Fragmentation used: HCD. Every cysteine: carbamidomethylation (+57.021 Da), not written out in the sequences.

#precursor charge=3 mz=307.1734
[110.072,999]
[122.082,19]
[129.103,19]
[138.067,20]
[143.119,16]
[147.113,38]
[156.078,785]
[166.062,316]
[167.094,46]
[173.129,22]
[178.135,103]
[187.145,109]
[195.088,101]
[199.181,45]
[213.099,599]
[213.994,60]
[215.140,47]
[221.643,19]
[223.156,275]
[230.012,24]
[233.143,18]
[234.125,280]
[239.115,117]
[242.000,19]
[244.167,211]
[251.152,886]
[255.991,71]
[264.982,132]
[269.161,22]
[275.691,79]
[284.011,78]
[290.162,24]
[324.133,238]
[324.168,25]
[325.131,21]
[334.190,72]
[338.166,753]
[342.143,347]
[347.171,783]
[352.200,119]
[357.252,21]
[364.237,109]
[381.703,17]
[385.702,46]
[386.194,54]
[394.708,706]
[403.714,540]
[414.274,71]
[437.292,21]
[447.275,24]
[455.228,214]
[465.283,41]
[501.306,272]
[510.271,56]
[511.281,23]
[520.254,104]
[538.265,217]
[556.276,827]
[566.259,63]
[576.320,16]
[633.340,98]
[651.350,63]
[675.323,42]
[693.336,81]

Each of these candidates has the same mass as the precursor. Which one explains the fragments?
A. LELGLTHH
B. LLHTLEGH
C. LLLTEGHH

B.

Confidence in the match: 99%
Matched peaks:
| m/z | ion |
|---|---|
| 110.072 | immonium H |
| 138.067 | y1-H2O |
| 156.078 | y1 |
| 187.145 | internal-TL-CO |
| 195.088 | y2-H2O |
| 199.181 | a2 |
| 213.099 | y2 |
| 215.140 | internal-TL |
| 223.156 | internal-LH-CO |
| 233.143 | b4++ |
| 239.115 | internal-HT |
| 251.152 | internal-LH |
| 324.133 | y3-H2O |
| 334.190 | internal-LHT-H2O |
| 338.166 | y6-H2O++ |
| 342.143 | y3 |
| 347.171 | y6++ |
| 352.200 | internal-LHT |
| 364.237 | b3 |
| 394.708 | y7-H2O++ |
| 403.714 | y7++ |
| 437.292 | a4 |
| 447.275 | b4-H2O |
| 455.228 | y4 |
| 465.283 | b4 |
| 538.265 | y5-H2O |
| 556.276 | y5 |
| 675.323 | y6-H2O |
| 693.336 | y6 |